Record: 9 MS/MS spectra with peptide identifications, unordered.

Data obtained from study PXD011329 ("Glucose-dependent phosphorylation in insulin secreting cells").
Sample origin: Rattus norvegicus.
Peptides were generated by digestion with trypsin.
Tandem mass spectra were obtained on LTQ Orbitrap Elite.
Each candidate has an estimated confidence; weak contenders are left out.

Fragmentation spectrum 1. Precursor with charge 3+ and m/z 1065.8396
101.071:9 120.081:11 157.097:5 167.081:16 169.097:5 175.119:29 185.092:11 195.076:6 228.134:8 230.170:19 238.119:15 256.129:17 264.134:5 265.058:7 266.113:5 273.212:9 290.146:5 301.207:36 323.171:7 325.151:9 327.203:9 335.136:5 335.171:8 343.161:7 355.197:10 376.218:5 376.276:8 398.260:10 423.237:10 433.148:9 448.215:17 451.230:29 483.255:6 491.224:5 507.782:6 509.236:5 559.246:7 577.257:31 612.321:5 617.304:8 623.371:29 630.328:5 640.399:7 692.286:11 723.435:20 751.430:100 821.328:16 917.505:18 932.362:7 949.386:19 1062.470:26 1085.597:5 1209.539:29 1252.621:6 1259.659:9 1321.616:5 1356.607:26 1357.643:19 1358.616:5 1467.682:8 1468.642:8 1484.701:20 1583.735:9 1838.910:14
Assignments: 175.119 y1 +R, 290.146 y2 +D, 448.215 y4 +GT, 577.257 y5 +E, 692.286 y6 +D, 821.328 y7 +E, 949.386 y8 +Q, 1062.470 y9 +L, 1209.539 y10 +F, 1356.607 y11 +F, 1583.735 y13 +VQ, 301.207 b1 +[+229.1629]-A, 398.260 b2 +P, 623.371 b4 +PQ, 751.430 b5 +Q, 1357.643 b11, 559.246 y5-18, 932.362 y8-17, 917.505 b7-98, 1085.597 b9-98, 1259.659 b11-98, 273.212 a1, 723.435 a5, 157.097 internal SP-28, 167.081 internal SP-18, 169.097 internal PA, 185.092 internal SP, 228.134 internal VQ, 238.119 internal PAS-18, 256.129 internal PAS, 265.058 internal PS[+79.9663], 323.171 internal PPQ, 343.161 internal PASS, 355.197 internal PSAV, 433.148 internal PS[+79.9663]PA, 451.230 internal PPQQ, 483.255 internal PSAVQ, 630.328 internal PSAVQF, 101.071 imm Q, 120.081 imm F, 230.170 intact tag
Rank 1: [+229.1629]-APPQQPS[+79.9663]PASSPSAVQFFLQEDEGTDR [confident]
Elemental formula: C133[13C]4H209N35[15N]O50P
Precursor mass error: +6.5 ppm

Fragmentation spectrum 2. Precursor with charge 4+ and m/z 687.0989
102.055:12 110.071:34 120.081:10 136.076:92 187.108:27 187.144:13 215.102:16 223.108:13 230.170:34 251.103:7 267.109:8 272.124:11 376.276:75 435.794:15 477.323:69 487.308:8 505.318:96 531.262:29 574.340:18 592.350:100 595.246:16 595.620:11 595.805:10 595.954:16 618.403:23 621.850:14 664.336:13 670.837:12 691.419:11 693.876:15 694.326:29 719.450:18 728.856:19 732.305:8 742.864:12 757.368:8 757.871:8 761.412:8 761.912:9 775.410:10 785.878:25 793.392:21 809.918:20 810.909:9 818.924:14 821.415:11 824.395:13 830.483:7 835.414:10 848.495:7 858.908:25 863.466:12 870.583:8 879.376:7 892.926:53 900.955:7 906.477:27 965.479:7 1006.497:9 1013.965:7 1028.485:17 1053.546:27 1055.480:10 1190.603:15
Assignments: 376.276 y1 +K[+229.1629], 505.318 y2 +E, 618.403 y3 +I, 719.450 y4 +T, 848.495 y5 +E, 670.837 b7(2+), 742.864 b9(2+) +SG, 824.395 b10(2+) +Y, 1013.965 b13(2+) +SYE, 487.308 y2-18, 830.483 y5-18, 870.583 b4-98, 435.794 b4-98(2+), 621.850 b7-98(2+), 693.876 b9-98(2+), 775.410 b10-98(2+), 818.924 b11-98(2+), 858.908 b11-18(2+), 1055.480 b14-18(2+), 102.055 imm E, 136.076 imm Y, 230.170 intact tag
Rank 1: [+229.1629]-TIK[+229.1629]S[+79.9663]PC[+57.0215]DSGYSYETIEK[+229.1629] [probable] / [+229.1629]-T[+79.9663]IK[+229.1629]SPC[+57.0215]DSGYSYETIEK[+229.1629] [unlikely]
Localization is not certain.
Elemental formula: C109[13C]12H193N23[15N]3O41PS
Precursor mass error: +2.8 ppm
Source protein: Microtubule-associated protein 1B (Map1b, P15205)

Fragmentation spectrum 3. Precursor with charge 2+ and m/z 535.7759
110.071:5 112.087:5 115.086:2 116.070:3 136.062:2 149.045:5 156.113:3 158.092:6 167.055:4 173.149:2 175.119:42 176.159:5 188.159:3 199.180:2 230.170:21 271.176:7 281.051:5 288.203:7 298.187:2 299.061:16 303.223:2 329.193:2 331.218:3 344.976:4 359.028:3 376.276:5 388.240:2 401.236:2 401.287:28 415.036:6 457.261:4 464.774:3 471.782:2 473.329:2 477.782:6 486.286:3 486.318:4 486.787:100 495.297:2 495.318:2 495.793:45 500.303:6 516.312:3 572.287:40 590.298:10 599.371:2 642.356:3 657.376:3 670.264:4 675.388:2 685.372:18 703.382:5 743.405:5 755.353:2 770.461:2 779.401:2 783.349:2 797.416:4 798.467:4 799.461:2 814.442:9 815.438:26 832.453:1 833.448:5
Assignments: 175.119 y1 +R, 288.203 y2 +I, 401.287 y3 +I, 516.312 y4 +D, 331.218 b1 +[+229.1629]-T, 388.240 b2 +G, 670.264 b4 +S[+79.9663]D, 783.349 b5 +I, 158.092 y1-17, 271.176 y2-17, 642.356 y6-98, 457.261 b3-98, 572.287 b4-98, 685.372 b5-98, 303.223 a1, 755.353 a5, 486.787 p-98(2+), 112.087 imm R-17, 230.170 intact tag
Rank 1: [+229.1629]-TGS[+79.9663]DIIR [confident]
Elemental formula: C39[13C]4H77N11[15N]O17P
Precursor mass error: +0.1 ppm
Source protein: Synaptotagmin-like protein 4 (Sytl4, Q8VHQ7)

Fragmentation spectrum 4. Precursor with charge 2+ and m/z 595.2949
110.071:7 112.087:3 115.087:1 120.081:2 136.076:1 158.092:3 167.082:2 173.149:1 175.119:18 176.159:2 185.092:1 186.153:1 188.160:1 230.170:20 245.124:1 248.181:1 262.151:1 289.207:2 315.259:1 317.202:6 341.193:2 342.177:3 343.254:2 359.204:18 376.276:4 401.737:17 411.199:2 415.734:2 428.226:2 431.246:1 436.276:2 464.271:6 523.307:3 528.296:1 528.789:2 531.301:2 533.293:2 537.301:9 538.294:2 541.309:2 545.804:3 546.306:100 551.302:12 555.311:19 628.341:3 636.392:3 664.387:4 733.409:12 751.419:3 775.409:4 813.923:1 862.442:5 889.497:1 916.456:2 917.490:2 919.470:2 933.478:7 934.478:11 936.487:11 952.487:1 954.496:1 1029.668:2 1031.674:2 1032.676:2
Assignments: 175.119 y1 +R, 262.151 y2 +S, 359.204 y3 +P, 317.202 b1 +[+229.1629]-S, 464.271 b2 +F, 551.302 b3 +S, 664.387 b4 +I, 158.092 y1-17, 245.124 y2-17, 341.193 y3-18, 342.177 y3-17, 428.226 y4-98, 541.309 y5-98, 628.341 y6-98, 775.409 y7-98, 533.293 b3-18, 733.409 b5-98, 917.490 b7-98, 289.207 a1, 436.276 a2, 523.307 a3, 636.392 a4, 546.306 p-98(2+), 167.082 internal PS-18, 185.092 internal PS, 112.087 imm R-17, 120.081 imm F, 230.170 intact tag
Rank 1: [+229.1629]-SFSIS[+79.9663]PSR [confident]
Elemental formula: C46[13C]4H82N12[15N]O18P
Precursor mass error: +0.8 ppm
Source protein: Protein SON (Son, F1MAQ7)

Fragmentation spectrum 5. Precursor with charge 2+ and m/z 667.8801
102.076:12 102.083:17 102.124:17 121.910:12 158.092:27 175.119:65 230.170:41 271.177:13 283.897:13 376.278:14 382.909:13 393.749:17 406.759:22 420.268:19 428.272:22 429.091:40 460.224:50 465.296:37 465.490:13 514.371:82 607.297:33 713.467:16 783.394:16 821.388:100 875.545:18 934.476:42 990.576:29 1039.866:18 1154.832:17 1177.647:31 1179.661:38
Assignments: 175.119 y1 +R, 514.371 y4 +LLL, 875.545 y7 +FVD, 990.576 y8 +D, 460.224 b2 +[+229.1629]-DD, 607.297 b3 +F, 821.388 b5 +VD, 934.476 b6 +L, 158.092 y1-17, 271.177 y2-17, 230.170 intact tag
Rank 1: [+229.1629]-DDFVDLLLR [confident]
Elemental formula: C58[13C]4H100N13[15N]O18
Precursor mass error: +0.9 ppm
Source protein: Protein phosphatase 6, regulatory subunit 1 (Ppp6r1, A0ABK0LTU6)

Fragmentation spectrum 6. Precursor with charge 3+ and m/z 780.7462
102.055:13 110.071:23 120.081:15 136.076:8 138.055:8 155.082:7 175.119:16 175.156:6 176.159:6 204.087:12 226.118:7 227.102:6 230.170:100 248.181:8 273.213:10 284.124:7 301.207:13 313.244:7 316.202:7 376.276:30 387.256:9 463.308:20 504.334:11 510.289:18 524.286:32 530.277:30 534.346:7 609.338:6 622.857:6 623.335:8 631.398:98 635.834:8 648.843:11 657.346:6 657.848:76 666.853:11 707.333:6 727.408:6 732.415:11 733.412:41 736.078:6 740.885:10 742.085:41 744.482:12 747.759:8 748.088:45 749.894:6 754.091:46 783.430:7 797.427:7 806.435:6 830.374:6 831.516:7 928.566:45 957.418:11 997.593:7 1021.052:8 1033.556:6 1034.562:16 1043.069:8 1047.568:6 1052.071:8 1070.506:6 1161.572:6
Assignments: 376.276 y1 +K[+229.1629], 463.308 y2 +S, 534.346 y3 +A, 631.398 y4 +P, 316.202 y4(2+), 744.482 y5 +L, 831.516 y6 +S, 928.566 y7 +P, 301.207 b1 +[+229.1629]-A, 530.277 b4 +GGD, 1047.568 b6 +C[+57.0215]K[+229.1629], 524.286 b6(2+), 623.335 b8(2+) +PT, 997.593 y8-98, 657.848 b9-98(2+), 749.894 b11-98(2+), 806.435 b12-98(2+), 273.213 a1, 387.256 a3, 748.088 p-98(3+), 230.170 intact tag
Rank 1: [+229.1629]-AGGDC[+57.0215]K[+229.1629]PTS[+79.9663]PSLPASK[+229.1629] [confident]
Elemental formula: C89[13C]12H170N22[15N]3O33PS
Precursor mass error: +0.1 ppm
Source protein: Enhancer trap locus 4 (Etl4, A0A8I6GEH8)

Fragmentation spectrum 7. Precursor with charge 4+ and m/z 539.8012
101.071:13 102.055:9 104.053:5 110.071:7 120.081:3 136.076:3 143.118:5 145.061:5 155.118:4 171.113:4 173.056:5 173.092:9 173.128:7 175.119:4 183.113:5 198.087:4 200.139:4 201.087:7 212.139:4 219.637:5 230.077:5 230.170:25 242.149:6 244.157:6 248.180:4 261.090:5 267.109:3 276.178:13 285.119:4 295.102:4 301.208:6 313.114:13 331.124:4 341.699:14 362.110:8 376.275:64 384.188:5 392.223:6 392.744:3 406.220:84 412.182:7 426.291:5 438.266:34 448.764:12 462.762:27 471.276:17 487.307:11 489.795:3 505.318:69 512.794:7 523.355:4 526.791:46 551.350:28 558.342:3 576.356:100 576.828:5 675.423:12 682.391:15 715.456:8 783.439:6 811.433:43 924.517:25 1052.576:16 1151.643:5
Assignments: 376.275 y1 +K[+229.1629], 505.318 y2 +E, 576.356 y3 +A, 675.423 y4 +V, 301.208 b1 +[+229.1629]-A, 438.266 b2 +H, 219.637 b2(2+), 551.350 b3 +L, 276.178 b3(2+), 682.391 b4 +M, 341.699 b4(2+), 811.433 b5 +E, 406.220 b5(2+), 924.517 b6 +I, 462.762 b6(2+), 1052.576 b7 +Q, 526.791 b7(2+), 1151.643 b8 +V, 487.307 y2-18, 244.157 y2-18(2+), 558.342 y3-18, 523.355 a3, 783.439 a5, 143.118 internal VA-28, 171.113 internal VA, 173.092 internal AE-28, 201.087 internal AE, 242.149 internal IQ, 261.090 internal ME, 101.071 imm Q, 102.055 imm E, 104.053 imm M, 110.071 imm H, 230.170 intact tag
Rank 1: [+229.1629]-AHLMEIQVNGGTVAEK[+229.1629] isolated at M+1 [probable]
Elemental formula: C88[13C]8H161N23[15N]2O28S

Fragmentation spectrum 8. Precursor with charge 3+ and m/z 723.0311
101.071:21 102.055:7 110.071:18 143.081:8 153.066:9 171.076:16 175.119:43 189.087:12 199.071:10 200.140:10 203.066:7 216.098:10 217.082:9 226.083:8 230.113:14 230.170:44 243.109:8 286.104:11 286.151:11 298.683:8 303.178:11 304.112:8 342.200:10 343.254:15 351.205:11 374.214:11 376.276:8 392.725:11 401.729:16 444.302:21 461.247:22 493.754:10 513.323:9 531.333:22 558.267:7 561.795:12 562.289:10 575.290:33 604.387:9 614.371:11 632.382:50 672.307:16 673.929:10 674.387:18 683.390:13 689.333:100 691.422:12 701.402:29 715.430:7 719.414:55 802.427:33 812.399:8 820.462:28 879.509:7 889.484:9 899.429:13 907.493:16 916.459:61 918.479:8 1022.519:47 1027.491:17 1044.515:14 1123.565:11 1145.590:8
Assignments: 175.119 y1 +R, 303.178 y2 +Q, 374.214 y3 +A, 461.247 y4 +S, 575.290 y5 +N, 689.333 y6 +N, 916.459 y8 +NI, 1044.515 y9 +Q, 343.254 b1 +[+229.1629]-L, 444.302 b2 +T, 531.333 b3 +S, 632.382 b4 +T, 719.414 b5 +S, 820.462 b6 +T, 907.493 b7 +S, 1022.519 b8 +D, 1123.565 b9 +T, 286.151 y2-17, 558.267 y5-17, 672.307 y6-17, 899.429 y8-17, 1027.491 y9-17, 513.323 b3-18, 614.371 b4-18, 701.402 b5-18, 889.484 b7-18, 604.387 a4, 691.422 a5, 171.076 internal TS-18, 189.087 internal TS, 199.071 internal DT-18, 203.066 internal SD, 217.082 internal DT, 230.113 internal TQ, 243.109 internal QN, 286.104 internal TSD-18, 304.112 internal TSD, 101.071 imm Q, 230.170 intact tag
Rank 1: [+229.1629]-LTSTSTSDTQNINNSAQR [confident]
Elemental formula: C83[13C]4H148N27[15N]O36
Precursor mass error: -0.0 ppm
Source protein: Fibroblast growth factor receptor substrate 2 (Frs2, A0A8I6A9E6)

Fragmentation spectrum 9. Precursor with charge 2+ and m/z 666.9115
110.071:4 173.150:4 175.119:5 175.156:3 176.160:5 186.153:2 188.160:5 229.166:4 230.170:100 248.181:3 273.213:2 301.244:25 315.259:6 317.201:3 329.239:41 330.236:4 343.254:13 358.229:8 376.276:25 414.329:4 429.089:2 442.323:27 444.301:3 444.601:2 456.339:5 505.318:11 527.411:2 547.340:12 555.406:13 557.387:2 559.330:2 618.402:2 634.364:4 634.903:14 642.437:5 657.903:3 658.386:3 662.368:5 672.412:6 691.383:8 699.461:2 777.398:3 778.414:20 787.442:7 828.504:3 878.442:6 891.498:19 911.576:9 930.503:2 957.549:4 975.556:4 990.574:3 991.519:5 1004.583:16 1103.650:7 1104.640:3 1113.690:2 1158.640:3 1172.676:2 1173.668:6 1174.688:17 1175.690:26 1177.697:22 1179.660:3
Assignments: 376.276 y1 +K[+229.1629], 505.318 y2 +E, 634.364 y3 +E, 691.383 y4 +G, 778.414 y5 +S, 891.498 y6 +I, 1004.583 y7 +I, 329.239 b1 +[+229.1629]-V, 442.323 b2 +I, 555.406 b3 +I, 642.437 b4 +S, 699.461 b5 +G, 828.504 b6 +E, 957.549 b7 +E, 301.244 a1, 414.329 a2, 527.411 a3, 657.903 p-18(2+), 230.170 intact tag
Rank 1: [+229.1629]-VIISGEEK[+229.1629] [confident]
Elemental formula: C54[13C]8H107N11[15N]2O18
Precursor mass error: +1.4 ppm
Source protein: AMP deaminase 2 (Ampd2, Q02356)